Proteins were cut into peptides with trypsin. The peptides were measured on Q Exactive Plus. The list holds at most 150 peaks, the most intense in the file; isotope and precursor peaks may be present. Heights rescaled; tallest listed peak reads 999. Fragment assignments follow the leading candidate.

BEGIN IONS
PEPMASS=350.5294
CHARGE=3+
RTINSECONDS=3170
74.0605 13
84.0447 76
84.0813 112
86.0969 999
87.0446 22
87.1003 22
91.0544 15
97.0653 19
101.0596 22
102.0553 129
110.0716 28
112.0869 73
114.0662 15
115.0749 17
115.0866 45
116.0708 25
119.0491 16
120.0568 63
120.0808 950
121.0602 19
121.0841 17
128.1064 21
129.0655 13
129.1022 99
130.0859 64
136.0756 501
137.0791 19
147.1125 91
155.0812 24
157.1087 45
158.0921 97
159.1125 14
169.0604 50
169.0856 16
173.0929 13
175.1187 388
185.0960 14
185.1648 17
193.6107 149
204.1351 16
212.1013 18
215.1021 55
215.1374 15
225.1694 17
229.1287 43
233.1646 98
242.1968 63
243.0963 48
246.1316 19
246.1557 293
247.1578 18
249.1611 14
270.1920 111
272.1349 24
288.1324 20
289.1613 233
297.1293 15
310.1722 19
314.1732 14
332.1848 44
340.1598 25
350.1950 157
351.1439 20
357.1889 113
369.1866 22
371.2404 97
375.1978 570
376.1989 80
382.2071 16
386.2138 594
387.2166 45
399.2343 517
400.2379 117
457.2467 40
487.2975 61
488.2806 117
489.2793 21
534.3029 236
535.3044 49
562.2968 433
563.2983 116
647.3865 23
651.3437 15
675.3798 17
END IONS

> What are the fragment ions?
y1+ +R	175.1187
y2+ +A	246.1557
y3+ +E	375.1978
y4+ +I	488.2806
y5+ +Y	651.3437
b2+ +RI	270.1920
b3+ +E	399.2343
b4+ +Y	562.2968
b5+ +I	675.3798
y1-H2O+	157.1087
y1-NH3+	158.0921
y2-NH3+	229.1287
y3-H2O+	357.1889
b3-NH3+	382.2071
a2+	242.1968
a3+	371.2404
a4+	534.3029
a5+	647.3865
int IEA	314.1732
imm E-H2O	84.0447
imm L/I	86.0969
imm E	102.0553
imm R-NH3	112.0869
imm Y	136.0756
imm L/I 13C	87.1003
imm Y 13C	137.0791
y2+ 13C	247.1578
y3+ 13C	376.1989
b3+ 13C	400.2379
y4+ 13C	489.2793
a4+ 13C	535.3044
b4+ 13C	563.2983

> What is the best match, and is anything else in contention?
RIEYIEAR 99%

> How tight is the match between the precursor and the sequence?
The deviation from the calculated m/z of 350.5295 is -0.2 ppm.